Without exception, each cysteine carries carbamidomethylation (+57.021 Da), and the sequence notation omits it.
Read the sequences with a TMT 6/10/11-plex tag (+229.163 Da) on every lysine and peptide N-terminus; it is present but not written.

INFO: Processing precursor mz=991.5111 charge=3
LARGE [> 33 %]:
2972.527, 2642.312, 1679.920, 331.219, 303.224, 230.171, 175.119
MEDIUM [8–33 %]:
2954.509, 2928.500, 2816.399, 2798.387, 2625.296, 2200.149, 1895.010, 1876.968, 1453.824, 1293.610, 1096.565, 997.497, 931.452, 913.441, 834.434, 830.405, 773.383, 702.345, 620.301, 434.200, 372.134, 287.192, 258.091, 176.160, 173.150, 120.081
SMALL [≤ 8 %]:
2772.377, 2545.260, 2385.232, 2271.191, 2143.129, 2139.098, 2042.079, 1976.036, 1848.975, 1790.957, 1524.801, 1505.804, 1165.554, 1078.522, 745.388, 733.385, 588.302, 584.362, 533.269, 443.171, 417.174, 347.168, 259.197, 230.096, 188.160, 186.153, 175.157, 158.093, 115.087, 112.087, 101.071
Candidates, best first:
  TPCNAGTFSQPEKVYTLSVSGDR (near certain, 99%)
PTMs: only the fixed ones
Molecular formula: C123[13C]8H208N32[15N]2O42S
Calculated mass: 2971.5115 Da
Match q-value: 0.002
Neutral mass: 2971.511 Da
Residues whose order the peaks leave open: P11-E12, G21-D22
Identified fragments:
175.119,y1
347.168,y3
434.200,y4
533.269,y5
620.301,y6
733.385,y7
834.434,y8
997.497,y9
1096.565,y10
1453.824,y11
1679.920,y13
1895.010,y15
2042.079,y16
2143.129,y17
2200.149,y18
2271.191,y19
2385.232,y20
2545.260,y21
2642.312,y22
331.219,b1
588.302,b3
702.345,b4
773.383,b5
830.405,b6
931.452,b7
1078.522,b8
1165.554,b9
1293.610,b10
1876.968,b13
1976.036,b14
2139.098,b15
158.093,y1-17
417.174,y4-17
1790.957,y14-17
2625.296,y22-17
913.441,b7-18
303.224,a1
745.388,a5
1848.975,a13
2972.527,precursor
230.096,int. PC-28
258.091,int. PC
372.134,int. PCN
443.171,int. PCNA
584.362,int. PEK
101.071,immonium Q
112.087,immonium R-17
120.081,immonium F
230.171,intact tag

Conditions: In terms of species, the sample is from Homo sapiens. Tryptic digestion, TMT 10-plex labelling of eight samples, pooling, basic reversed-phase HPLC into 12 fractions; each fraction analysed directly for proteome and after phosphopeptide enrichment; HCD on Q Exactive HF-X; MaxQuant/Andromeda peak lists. Conditions of this sample: strain: iPSC line with NKX2-1 GFP and SFTPC tdTomato reporters; material: iPSC-derived alveolar epithelial type 2 cells; genotype: doxycycline-inducible KRAS G12D in AAVS1; extract: whole proteome; tmt mix: doxycycline vs vehicle. The digestion used trypsin. Spectra from Q Exactive HF-X. The peak lists were processed by MaxQuant, which moves fragments of known charge to their 1+ m/z.